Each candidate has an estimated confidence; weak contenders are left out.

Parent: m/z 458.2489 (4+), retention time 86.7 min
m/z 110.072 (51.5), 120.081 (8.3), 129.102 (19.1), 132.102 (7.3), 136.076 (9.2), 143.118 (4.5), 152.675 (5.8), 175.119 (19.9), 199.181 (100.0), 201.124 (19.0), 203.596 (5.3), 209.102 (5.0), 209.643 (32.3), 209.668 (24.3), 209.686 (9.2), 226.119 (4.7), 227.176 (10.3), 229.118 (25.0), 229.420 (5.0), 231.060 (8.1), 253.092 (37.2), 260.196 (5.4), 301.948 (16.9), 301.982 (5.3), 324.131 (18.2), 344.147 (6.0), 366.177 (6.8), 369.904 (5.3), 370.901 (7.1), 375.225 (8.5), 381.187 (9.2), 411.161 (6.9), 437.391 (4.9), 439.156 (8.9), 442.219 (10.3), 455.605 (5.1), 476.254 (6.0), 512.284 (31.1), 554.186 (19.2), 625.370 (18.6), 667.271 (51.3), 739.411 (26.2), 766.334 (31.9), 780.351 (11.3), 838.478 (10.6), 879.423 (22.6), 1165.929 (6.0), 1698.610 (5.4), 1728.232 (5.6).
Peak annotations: Imm-H = 110.07 | y1 = 132.10 | a2 = 199.18 | b2 = 227.18 | y2 = 260.20 | internal DAH = 324.13 | internal LDD = 344.15 | internal HDL = 366.18 | y3 = 375.23 | internal HDK = 381.19 | internal DDAH = 439.16 | y4 = 512.28 | y5 = 625.37 | y6 = 739.41 | b7 = 780.35 | y7 = 838.48
Sequence: LLDDAHDLVVNLHDKI [near certain, 99%]
Modifications: none
Elemental formula: C81H132N22O26
Precursor error: -1.0 ppm
Explained intensity: 42%
Backbone bonds with an ion: 9 of 15
Precursor neutral mass: 1828.966 Da
Order taken from the database: D3-D7, L8-V9

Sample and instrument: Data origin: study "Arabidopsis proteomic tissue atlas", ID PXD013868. Sample from Arabidopsis thaliana. Peptides were generated by digestion with trypsin. Acquired on Q Exactive HF with HCD.